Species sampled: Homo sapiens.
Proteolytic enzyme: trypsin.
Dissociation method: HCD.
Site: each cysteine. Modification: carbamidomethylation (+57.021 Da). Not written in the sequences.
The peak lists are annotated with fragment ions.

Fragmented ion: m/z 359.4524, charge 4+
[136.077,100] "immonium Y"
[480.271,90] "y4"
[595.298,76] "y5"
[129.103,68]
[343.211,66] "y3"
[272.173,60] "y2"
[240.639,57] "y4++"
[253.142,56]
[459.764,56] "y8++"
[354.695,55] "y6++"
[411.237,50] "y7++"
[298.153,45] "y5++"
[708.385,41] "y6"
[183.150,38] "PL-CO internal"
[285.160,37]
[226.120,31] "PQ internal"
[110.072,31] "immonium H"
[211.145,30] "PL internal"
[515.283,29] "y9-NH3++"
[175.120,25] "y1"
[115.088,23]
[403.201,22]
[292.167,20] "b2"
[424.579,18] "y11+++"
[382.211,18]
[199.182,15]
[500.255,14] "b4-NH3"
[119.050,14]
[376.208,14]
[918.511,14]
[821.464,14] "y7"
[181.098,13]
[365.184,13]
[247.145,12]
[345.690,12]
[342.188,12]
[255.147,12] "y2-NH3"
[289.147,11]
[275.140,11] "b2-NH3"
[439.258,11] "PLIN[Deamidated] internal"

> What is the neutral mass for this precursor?
1433.780 Da, where the mass equals 4 times (m/z − 1.00728).

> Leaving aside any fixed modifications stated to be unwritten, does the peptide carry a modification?
Yes. To report: deamidation on N8.

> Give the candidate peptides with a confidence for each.
YKPQPLIN[Deamidated]HAPR 0.99